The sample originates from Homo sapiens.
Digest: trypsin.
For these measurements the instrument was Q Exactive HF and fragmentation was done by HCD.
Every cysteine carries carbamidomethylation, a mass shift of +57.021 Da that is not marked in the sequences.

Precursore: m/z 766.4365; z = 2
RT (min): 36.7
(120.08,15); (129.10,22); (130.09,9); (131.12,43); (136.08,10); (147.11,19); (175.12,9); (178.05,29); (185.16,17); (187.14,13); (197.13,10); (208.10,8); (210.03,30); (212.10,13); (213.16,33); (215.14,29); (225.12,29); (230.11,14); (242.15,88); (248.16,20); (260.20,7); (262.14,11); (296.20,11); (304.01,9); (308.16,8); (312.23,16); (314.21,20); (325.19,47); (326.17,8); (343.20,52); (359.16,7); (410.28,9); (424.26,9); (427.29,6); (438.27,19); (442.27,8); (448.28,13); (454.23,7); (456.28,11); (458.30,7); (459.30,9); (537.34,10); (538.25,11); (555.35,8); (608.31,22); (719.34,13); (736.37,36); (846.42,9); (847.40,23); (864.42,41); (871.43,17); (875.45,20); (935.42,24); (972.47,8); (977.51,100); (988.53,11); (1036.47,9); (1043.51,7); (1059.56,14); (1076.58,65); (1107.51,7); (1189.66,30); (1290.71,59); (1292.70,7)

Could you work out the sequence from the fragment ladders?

The precursor, m/z 766.4365 with charge state 2+, has neutral mass 1530.858 Da.

y ladder, read from the C-terminal end, beginning with water plus a proton (19.018):
y1 147.11: +128.09 = K
y2 248.16: +101.05 = T
y4 448.28: +200.12 = a gap consistent with L/I + S, or T + V
y5 608.31: +160.03 = C(+57.02)
y6 736.37: +128.06 = Q
y7 864.42: +128.05 = Q
y8 977.51: +113.09 = L/I
y9 1076.58: +99.07 = V
y10 1189.66: +113.08 = L/I
y11 1290.71: +101.05 = T
From the end of the y ladder to the whole peptide (MH+): 241.16 = a gap consistent with L/I + Q

b ladder, read from the N-terminal end, beginning with a proton (1.007):
b2 242.15: +241.14 = a gap consistent with L/I + Q
b3 343.20: +101.05 = T
b4 456.28: +113.08 = L/I
b5 555.35: +99.07 = V

That gives <241.14>TLVLQQC<200.12>TK; these steps do not settle the rest. Any L could be I.

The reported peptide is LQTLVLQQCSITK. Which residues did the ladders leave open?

LQ weighs 241.143, for the gap of 241.14.
SI weighs 200.116, for the gap of 200.12.
The peptide's calculated mass is 1530.844 Da.

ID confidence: highly likely, 90%
Identified fragments: y1-H2O 129.10, y1-NH3 130.09, y1 147.11, internal LV-CO 185.16, internal TL-CO 187.14, internal TL-H2O 197.13, internal LV 213.16, internal TL 215.14, b2-NH3 225.12, b2 242.15, y2 248.16, internal TLV-H2O 296.20, internal TLV 314.21, b3-H2O 325.19, b3-NH3 326.17, b3 343.20, internal TLVL 427.29, b4-H2O 438.27, internal QTLV 442.27, y4 448.28, b4 456.28, b5-H2O 537.34, b5 555.35, y5 608.31, y6-NH3 719.34, y6 736.37, y7-H2O 846.42, y7-NH3 847.40, y7 864.42, y8 977.51, y9 1076.58, y10 1189.66, y11 1290.71
Probable co-eluting peptide: ASAELALGENSEVLK (2+, m/z 765.91): b3 230.11, y2 260.20, b4 359.16, y8 875.45, y9 988.53, y10 1059.56